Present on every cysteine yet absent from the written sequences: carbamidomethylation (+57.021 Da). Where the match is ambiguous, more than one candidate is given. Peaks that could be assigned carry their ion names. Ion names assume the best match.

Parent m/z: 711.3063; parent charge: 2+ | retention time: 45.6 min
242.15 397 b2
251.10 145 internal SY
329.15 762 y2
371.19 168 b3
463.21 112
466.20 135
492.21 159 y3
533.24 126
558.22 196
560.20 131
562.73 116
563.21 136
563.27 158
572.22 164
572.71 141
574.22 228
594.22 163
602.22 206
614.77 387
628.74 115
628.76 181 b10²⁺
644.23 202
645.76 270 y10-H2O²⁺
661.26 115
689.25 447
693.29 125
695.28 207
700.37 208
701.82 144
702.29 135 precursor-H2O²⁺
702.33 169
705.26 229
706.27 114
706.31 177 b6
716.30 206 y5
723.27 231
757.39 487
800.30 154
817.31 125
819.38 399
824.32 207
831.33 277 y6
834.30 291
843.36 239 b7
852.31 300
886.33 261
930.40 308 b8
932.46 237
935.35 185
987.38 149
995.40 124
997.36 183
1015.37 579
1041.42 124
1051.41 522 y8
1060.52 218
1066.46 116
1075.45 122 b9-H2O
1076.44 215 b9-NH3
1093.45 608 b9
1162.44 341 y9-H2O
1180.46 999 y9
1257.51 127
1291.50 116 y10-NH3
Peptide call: LQEGYDHSYYF
Assignment confidence: 0.99
Mods: none
Elemental formula: C67H84N14O21
Calculated mass: 1420.5935 Da
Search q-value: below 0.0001
Protein's organism: Homo sapiens
Neutral mass: 1420.598 Da
Specificity: one end was not made by the enzyme
Residues the ladder does not order: L1-Q2, G4-Y5

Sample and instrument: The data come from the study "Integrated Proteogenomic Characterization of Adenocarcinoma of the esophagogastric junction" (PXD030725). The sample was taken from Homo sapiens. Conditions of this sample: material: esophagogastric junction tissue. Enzyme: trypsin. The instrument used was autoflex.